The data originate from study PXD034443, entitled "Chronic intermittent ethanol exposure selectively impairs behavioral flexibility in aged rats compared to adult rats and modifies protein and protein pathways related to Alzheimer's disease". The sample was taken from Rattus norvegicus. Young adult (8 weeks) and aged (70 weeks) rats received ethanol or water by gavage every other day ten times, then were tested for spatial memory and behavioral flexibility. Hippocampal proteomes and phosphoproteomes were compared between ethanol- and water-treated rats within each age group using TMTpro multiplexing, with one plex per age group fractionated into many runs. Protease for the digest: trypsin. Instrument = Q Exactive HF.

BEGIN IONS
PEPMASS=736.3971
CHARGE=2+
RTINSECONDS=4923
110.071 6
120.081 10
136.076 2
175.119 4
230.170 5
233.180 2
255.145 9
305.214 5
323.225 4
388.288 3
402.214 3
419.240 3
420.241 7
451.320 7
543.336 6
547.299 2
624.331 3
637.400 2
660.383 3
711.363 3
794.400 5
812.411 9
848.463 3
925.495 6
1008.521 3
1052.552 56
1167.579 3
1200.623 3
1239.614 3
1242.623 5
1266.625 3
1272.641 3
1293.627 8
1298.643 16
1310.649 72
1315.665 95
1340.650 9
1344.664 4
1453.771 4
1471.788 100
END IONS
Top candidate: [TMTpro]-DGFSTLQFPR - 0.99
Precursor mass error: +0.3 ppm
Intensity explained: 47%
From protein: Disks large-associated protein 4 (Dlgap4, P97839)
Protein positions: 117-126
Species: Rattus norvegicus
Fragment annotation: 175.119 y1, 419.240 y3, 547.299 y4, 660.383 y5, 848.463 y7, 1052.552 y9, 420.241 b1, 624.331 b3, 711.363 b4, 812.411 b5, 925.495 b6, 1200.623 b8, 255.145 y2-NH3, 402.214 y3-NH3, 794.400 b5-H2O, 1471.788 prec, 120.081 Imm-F, 305.214 intact tag